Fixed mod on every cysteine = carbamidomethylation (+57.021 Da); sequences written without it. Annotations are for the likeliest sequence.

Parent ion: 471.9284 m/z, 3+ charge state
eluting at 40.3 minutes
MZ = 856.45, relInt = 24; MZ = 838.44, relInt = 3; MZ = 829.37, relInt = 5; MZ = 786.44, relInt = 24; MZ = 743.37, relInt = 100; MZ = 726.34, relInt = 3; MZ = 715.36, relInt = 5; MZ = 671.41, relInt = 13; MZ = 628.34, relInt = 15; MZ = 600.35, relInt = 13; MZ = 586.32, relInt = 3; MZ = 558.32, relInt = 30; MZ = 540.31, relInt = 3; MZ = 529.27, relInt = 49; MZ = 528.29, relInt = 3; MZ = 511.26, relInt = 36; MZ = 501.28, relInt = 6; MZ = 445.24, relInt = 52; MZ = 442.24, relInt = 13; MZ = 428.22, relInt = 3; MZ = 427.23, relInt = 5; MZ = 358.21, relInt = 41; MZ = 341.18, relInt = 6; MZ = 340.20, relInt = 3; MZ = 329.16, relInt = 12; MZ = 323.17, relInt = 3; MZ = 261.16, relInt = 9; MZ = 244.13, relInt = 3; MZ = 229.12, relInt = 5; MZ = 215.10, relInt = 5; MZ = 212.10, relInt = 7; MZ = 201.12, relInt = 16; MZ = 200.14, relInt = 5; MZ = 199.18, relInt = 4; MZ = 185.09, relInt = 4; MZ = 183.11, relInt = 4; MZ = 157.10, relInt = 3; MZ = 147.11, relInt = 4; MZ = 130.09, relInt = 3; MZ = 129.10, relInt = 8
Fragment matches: {"743.37": "b(7)", "445.24": "y(4)", "529.27": "b(5)", "358.21": "y(3)", "511.26": "b(5)-18", "558.32": "y(5)", "786.44": "y(7)", "856.45": "b(8)", "201.12": "int. LS", "628.34": "b(6)", "600.35": "a(6)", "442.24": "b(4)", "671.41": "y(6)", "329.16": "b(3)", "261.16": "y(2)", "129.10": "y(1)-18", "212.10": "int. PN", "501.28": "a(5)", "341.18": "y(3)-17", "427.23": "y(4)-18", "215.10": "int. VD", "229.12": "int. DL", "147.11": "y(1)", "183.11": "int. LS-18", "185.09": "int. SP", "340.20": "y(3)-18", "726.34": "b(7)-17", "540.31": "y(5)-18", "157.10": "int. SP-28", "838.44": "b(8)-18", "244.13": "y(2)-17", "428.22": "y(4)-17", "130.09": "y(1)-17"}
Hits:
1) RGDLSVDLISPNK: confident
Modified residues: none
Error: +0.7 ppm
Matched intensity: 95%
Backbone bonds with an ion: 10 of 12
Observed mass: 1412.763 Da

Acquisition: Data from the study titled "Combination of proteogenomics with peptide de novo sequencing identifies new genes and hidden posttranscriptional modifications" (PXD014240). Source organism: Sordaria macrospora. Sample details: strain: R19027 (wild type); genotype: wild type; genome: PRJNA391581; material: mycelium; time: 7 days; medium: BMM liquid medium; method: trypsin digestion, pH 8. Proteins were cut into peptides with trypsin.